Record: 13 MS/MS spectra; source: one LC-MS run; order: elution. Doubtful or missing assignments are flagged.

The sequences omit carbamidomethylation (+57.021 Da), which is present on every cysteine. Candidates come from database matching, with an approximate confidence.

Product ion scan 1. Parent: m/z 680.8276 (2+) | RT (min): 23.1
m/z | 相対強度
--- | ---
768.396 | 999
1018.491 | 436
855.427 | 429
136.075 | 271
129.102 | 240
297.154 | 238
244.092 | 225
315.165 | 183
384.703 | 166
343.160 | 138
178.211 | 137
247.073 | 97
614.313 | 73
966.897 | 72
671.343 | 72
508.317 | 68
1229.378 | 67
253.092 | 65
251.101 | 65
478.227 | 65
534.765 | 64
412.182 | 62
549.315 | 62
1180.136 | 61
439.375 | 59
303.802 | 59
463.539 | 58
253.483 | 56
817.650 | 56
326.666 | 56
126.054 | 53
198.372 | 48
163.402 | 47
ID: ADGVYSPGGGPVER
P(correct): 0.90
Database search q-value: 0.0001
Taxon: Mycolicibacterium smegmatis
Matched peaks: y7 671.343, y8 768.396, y8(2+) 384.703, y9 855.427, y10 1018.491, b3 244.092, b4 343.160, a4 315.165, internal YS 251.101, immonium Y 136.075

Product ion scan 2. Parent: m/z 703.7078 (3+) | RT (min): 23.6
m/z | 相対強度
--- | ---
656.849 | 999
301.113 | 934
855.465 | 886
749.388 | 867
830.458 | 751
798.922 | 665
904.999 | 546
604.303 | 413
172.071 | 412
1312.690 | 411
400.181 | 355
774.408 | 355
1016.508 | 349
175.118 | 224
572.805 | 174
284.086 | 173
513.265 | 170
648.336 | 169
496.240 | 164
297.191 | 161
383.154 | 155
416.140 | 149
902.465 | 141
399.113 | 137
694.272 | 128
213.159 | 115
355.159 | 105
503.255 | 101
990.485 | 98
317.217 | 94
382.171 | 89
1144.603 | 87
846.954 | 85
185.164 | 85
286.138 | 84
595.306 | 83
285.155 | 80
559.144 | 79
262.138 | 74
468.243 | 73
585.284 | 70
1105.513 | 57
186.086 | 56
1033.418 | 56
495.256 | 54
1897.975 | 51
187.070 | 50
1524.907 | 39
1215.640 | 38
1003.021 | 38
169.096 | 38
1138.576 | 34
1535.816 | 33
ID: NGEVLVGQPAKNQAVTNVDR
P(correct): 0.99
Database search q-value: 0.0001
Taxon: Mycolicibacterium smegmatis
Matched peaks: y1 175.118, y4 503.255, y5 604.303, y7 774.408, y8 902.465, y9 1016.508, y10 1144.603, y10(2+) 572.805, y11 1215.640, y12 1312.690, y12(2+) 656.849, y14(2+) 749.388, y15(2+) 798.922, y16(2+) 855.465, y17(2+) 904.999, b2 172.071, b3 301.113, b4 400.181, b5 513.265, y12-NH3(2+) 648.336, y16-NH3(2+) 846.954, b3-NH3 284.086, b4-H2O 382.171, b4-NH3 383.154, b5-H2O 495.256, b5-NH3 496.240, b6-NH3 595.306, internal PA 169.096, internal VL-CO 185.164, internal GQ 186.086, internal VL 213.159, internal VGQ 285.155, internal GEV 286.138, internal PAK 297.191
Likely co-fragmented peptide: EGDDCPDSTLAVK (2+, m/z 703.81): b2 187.070, y3 317.217, y8 830.458, y9 990.485, y10 1105.513

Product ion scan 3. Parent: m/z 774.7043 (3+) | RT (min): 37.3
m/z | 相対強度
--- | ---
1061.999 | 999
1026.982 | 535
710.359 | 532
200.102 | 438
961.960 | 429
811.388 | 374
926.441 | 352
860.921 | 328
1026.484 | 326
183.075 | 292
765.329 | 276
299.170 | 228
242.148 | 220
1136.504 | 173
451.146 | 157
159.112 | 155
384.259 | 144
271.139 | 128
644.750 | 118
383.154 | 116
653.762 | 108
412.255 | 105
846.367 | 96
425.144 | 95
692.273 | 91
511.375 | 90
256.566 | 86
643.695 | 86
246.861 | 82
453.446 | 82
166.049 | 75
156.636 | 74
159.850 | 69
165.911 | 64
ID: AQAEAMVSDARQTAETTVSEAR
P(correct): 0.90
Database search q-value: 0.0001
Taxon: Mycolicibacterium smegmatis
Matched peaks: y13(2+) 710.359, y15(2+) 811.388, y16(2+) 860.921, y17(2+) 926.441, y18(2+) 961.960, y19(2+) 1026.484, y20(2+) 1061.999, b2 200.102, b3 271.139, b2-NH3 183.075, b4-NH3 383.154, y19(2+)+i 1026.982

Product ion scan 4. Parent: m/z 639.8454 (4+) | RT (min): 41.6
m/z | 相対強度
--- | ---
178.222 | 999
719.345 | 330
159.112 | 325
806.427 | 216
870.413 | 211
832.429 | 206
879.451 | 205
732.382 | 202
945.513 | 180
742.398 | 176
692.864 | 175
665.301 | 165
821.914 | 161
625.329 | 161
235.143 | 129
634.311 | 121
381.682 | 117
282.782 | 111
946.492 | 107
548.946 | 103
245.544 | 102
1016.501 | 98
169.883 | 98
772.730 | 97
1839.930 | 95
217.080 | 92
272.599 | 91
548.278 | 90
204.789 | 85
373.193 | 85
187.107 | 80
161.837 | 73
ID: KLGADKGMQIGLDGVQLLGGHGYTK
P(correct): 0.60
Matched peaks: y7 719.345, y8 832.429, y9 945.513, b14(2+) 692.864, b15(2+) 742.398, b16(2+) 806.427

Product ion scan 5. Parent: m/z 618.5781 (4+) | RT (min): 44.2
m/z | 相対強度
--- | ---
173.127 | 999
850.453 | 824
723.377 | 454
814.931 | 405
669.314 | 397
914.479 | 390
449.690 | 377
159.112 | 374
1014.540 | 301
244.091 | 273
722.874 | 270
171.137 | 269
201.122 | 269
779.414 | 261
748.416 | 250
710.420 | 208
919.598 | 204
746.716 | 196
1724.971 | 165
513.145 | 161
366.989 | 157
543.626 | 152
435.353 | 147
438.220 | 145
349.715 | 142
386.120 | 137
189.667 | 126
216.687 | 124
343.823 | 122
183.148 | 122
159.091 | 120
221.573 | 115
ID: SLNESLQAAIAAAKVEEAERNTR
P(correct): 0.90
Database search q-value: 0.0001
Matched peaks: y7(2+) 438.220, y13(2+) 722.874, y14(2+) 779.414, y15(2+) 814.931, y15(3+) 543.626, y16(2+) 850.453, y17(2+) 914.479, y19(2+) 1014.540, b2 201.122, a2 173.127, internal NE 244.091, y13(2+)+i 723.377

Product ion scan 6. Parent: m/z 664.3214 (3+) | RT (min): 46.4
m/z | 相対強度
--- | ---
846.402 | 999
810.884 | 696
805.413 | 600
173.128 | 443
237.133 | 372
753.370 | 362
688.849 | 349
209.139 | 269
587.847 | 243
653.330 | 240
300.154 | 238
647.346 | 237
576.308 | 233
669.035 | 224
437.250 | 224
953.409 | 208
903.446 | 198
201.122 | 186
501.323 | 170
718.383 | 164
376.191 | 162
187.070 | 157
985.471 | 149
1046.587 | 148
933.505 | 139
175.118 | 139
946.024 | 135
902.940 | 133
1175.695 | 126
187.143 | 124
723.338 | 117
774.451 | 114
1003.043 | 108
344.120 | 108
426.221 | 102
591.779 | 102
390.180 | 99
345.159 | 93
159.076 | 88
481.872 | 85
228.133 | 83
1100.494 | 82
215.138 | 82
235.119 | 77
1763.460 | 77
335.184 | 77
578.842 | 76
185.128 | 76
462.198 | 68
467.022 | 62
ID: ADIADEASTAAMIDDIGRR
P(correct): 0.90
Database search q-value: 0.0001
Taxon: Mycolicibacterium smegmatis
Matched peaks: y1 175.118, y4 501.323, y12(2+) 653.330, y13(2+) 688.849, y14(2+) 753.370, y15(2+) 810.884, y16(2+) 846.402, y17(2+) 902.940, b2 187.070, b3 300.154, a2 159.076, y17(2+)+i 903.446
Likely co-fragmented peptide: SIVHPSYNSNTLNNDIM(ox)LIKLKSAASLNSR (5+, m/z 664.15): b2 201.122, y3 376.191, b4 437.250, y5 576.308, y6 647.346, y7 718.383, y8 805.413, y9 933.505, b9 985.471, y10 1046.587

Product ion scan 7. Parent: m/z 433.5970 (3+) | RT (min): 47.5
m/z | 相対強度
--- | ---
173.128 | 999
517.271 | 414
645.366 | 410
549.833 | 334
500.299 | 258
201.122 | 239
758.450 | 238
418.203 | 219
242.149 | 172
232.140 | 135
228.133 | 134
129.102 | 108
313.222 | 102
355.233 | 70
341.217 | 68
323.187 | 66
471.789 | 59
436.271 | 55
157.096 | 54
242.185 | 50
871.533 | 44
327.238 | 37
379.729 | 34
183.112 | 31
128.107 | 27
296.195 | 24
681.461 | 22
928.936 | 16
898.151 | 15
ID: SLVGALLKVGEGR
P(correct): 0.99
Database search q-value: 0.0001
Taxon: Mycolicibacterium smegmatis
Matched peaks: y2 232.140, y4 418.203, y5 517.271, y6 645.366, y6(2+) 323.187, y7 758.450, y7(2+) 379.729, y8 871.533, y8(2+) 436.271, y9(2+) 471.789, y10(2+) 500.299, y11(2+) 549.833, b2 201.122, b2-H2O 183.112, a2 173.128, internal VG-CO 129.102, internal VG 157.096, internal VGA 228.133, internal GAL 242.149, internal LK 242.185, internal LVGA 341.217, internal GALL 355.233

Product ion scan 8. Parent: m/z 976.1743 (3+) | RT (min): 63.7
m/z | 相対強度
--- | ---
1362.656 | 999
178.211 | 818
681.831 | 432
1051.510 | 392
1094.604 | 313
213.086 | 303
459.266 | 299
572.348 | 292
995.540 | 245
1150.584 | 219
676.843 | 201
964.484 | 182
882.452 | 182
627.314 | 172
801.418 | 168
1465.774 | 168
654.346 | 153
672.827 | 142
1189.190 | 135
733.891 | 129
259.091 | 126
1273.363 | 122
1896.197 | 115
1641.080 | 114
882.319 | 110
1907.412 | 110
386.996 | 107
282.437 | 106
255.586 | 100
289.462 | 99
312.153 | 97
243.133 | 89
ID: IPKAEVEDLVLEEVPDVSYNDIGGLGR
P(correct): 0.90
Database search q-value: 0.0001
Taxon: Mycolicibacterium smegmatis
Matched peaks: y5 459.266, y6 572.348, y8 801.418, y9 964.484, y10 1051.510, y11 1150.584, y13 1362.656, y13(2+) 681.831, b8 882.452, b9 995.540, b10 1094.604, b13 1465.774, y13-H2O(2+) 672.827, internal PD 213.086, internal LE 243.133, internal EE 259.091, internal VPD 312.153, internal PKAEVE 654.346

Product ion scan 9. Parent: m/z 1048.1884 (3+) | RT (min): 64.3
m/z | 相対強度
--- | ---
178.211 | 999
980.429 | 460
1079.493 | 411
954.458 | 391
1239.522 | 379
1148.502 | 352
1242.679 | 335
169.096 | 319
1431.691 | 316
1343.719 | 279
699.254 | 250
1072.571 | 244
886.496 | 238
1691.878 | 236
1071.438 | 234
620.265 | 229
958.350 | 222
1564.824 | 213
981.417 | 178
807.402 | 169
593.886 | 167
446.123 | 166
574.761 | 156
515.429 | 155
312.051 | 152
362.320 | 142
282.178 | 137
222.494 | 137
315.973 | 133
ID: APLPGDQDADVCIVGAGYTGLWTAYYLKK
P(correct): 0.90
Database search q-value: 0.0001
Matched peaks: y7 886.496, y8 1072.571, y10 1242.679, y11 1343.719, y15 1691.878, y26(3+) 954.458, b2 169.096, b3 282.178, b10 980.429, b11 1079.493, b12 1239.522

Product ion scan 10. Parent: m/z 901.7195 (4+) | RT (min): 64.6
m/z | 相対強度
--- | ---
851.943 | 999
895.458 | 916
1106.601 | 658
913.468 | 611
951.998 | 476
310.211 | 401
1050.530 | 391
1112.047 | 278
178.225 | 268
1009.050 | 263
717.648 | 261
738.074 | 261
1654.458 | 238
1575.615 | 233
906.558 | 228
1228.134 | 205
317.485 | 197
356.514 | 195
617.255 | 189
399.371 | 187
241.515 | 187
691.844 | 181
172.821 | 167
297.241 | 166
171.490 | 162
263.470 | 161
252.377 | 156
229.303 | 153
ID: DM(ox)ATTVMGQQISLPVIISPTGVQAVHPDGEVAVAR
P(correct): 0.55
Alternatives: DMATTVM(ox)GQQISLPVIISPTGVQAVHPDGEVAVAR (confidence 0.05)
Too few site-determining ions to place the modification firmly.
Matched peaks (best match): y9 913.468, y10 1050.530, y17(2+) 851.943, y18(2+) 895.458, y19(2+) 951.998, y22(2+) 1106.601, y22(3+) 738.074, b6-H2O 617.255, internal LPV 310.211

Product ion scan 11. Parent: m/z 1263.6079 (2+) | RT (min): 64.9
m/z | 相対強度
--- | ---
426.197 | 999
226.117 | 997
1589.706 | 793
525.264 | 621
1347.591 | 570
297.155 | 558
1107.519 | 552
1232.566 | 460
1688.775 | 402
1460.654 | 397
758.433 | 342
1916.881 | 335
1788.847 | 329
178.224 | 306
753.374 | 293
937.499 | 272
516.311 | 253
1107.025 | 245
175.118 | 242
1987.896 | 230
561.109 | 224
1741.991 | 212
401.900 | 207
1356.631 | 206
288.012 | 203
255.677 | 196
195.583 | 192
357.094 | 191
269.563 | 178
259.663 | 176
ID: EALPQAEVVELDEDDDIEEVLR
P(correct): 0.99
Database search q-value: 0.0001
Taxon: Mycolicibacterium smegmatis
Matched peaks: y1 175.118, y4 516.311, y6 758.433, y10 1232.566, y11 1347.591, y12 1460.654, y13 1589.706, y14 1688.775, y16 1916.881, y17 1987.896, y19(2+) 1107.025, b9 937.499, internal PQ 226.117, internal PQA 297.155, internal PQAE 426.197, internal PQAEV 525.264, y19(2+)+i 1107.519

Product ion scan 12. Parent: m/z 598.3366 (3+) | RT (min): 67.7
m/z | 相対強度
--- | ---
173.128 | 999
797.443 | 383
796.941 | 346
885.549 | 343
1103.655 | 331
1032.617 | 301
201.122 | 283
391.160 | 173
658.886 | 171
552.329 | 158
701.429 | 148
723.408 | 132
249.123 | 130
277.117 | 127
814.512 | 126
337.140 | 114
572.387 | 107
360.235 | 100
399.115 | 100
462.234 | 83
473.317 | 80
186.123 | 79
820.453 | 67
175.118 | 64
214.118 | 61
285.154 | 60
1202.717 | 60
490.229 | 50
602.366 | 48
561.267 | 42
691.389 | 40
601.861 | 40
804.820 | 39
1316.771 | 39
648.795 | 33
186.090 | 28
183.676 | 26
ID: TVFENVAFALEVIGKR
P(correct): 0.99
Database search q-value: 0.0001
Taxon: Mycolicibacterium smegmatis
Matched peaks: y1 175.118, y3 360.235, y4 473.317, y5 572.387, y6 701.429, y7 814.512, y8 885.549, y9 1032.617, y10 1103.655, y10(2+) 552.329, y11 1202.717, y11(2+) 601.861, y12 1316.771, y12(2+) 658.886, y13(2+) 723.408, y14(2+) 796.941, b2 201.122, a2 173.128, internal GK 186.123, internal NV 214.118, internal FE-CO 249.123, internal FE 277.117, internal NVA 285.154, internal FEN 391.160, internal VFEN 490.229, y11(2+)+i 602.366, y14(2+)+i 797.443

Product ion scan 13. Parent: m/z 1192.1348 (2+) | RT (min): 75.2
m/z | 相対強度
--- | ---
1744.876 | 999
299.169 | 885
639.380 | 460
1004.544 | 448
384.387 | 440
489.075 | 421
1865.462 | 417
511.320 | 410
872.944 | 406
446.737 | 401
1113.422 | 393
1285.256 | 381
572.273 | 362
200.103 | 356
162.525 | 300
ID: AQVVAGLPGGTLDEAFAQIGELAR
P(correct): 0.60
Matched peaks: y9 1004.544, y17 1744.876, y17(2+) 872.944, b2 200.103, b3 299.169, b7 639.380

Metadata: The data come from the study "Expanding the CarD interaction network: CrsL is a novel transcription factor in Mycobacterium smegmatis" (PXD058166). Species of origin: Mycolicibacterium smegmatis. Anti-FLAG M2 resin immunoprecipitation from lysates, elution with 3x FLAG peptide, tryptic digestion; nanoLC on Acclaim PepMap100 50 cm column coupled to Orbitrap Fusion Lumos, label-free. Digestion of the proteins employed trypsin. Spectra were recorded on Orbitrap Fusion Lumos using HCD fragmentation.